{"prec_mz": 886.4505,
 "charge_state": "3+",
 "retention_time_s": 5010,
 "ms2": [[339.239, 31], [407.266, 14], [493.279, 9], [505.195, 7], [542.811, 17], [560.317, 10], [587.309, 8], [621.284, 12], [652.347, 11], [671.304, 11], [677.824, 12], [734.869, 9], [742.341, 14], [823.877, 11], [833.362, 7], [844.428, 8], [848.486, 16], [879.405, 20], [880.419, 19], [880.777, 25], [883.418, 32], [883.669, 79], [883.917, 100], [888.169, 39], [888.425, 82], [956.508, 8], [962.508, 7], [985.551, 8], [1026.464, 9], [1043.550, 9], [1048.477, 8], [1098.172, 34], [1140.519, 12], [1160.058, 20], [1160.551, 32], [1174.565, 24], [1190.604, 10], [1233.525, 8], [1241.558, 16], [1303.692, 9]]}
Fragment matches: y5 = 671.304, y6 +A = 742.341, y7 +H = 879.405, y8 +F = 1026.464, y9 +N = 1140.519, y10 +T = 1241.558, y10 2+ = 621.284, y11 2+ +I = 677.824, y19 2+ = 1160.058, b3 +KPI = 339.239, b8 = 956.508, b9 +S = 1043.550, b10 +F = 1190.604, b11 +L = 1303.692, b11 2+ = 652.347, b20 2+ = 1174.565, prec-NH3 3+ = 880.777, internal-PEYD = 505.195, y19 2+ iso1 = 1160.551
Possible peptides:
1. KPIPEYDISFLITNFHAETMYK (confidence 99%)
Modifications: none
Monoisotopic mass: 2656.3247 Da
Error: +1.9 ppm
Matched intensity: 36%
Cleavages seen: 12 of 21
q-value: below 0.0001
From protein: Actin-related protein 2/3 complex subunit 4 (EDS130_LOCUS109, A0A813M7N7)
Protein positions: 114-135
Observed mass: 2656.330 Da
Residues whose order the peaks leave open: K1-I3, P4-I8, E18-M20, Y21-K22

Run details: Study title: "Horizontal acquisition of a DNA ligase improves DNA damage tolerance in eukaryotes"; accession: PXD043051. The sample was prepared from Adineta vaga. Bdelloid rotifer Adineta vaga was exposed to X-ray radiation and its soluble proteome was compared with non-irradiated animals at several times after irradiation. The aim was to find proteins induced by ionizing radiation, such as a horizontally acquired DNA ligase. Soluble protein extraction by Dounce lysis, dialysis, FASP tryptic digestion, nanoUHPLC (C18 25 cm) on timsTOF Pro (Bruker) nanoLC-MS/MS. Enzymatic digestion was performed using trypsin. Instrument used: timsTOF Pro.